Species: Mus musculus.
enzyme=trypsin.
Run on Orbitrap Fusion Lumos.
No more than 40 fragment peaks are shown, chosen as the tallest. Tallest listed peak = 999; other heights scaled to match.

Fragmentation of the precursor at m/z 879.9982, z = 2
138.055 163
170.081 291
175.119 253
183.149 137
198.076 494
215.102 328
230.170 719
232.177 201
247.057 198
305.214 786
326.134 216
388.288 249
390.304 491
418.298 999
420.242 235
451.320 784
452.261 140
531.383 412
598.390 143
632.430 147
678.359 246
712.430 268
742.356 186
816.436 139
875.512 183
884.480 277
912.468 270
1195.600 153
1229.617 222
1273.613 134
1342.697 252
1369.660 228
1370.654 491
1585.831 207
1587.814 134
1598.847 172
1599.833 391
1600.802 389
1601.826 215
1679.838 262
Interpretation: [TMTpro]-IITQDGDNFK[TMTpro]
Probability: 99%
Close rivals: n/a
Mods: a TMTpro tag on the N-terminus and a TMTpro tag on K10
Monoisotopic mass: 1757.9809 Da
Precursor error: +0.5 ppm
Intensity explained: 37%
Protein match: Retinol-binding protein 2 (Rbp2, Q08652)
Protein positions: 42-51
Organism: Mus musculus
Stretches of unproven order: Q4-D5, G6-D7
Identified fragments:
305.214	whole tag
390.304	a1
418.298	b1
451.320	y1
531.383	b2
598.390	y2
632.430	b3
712.430	y3
875.512	b5
884.480	y5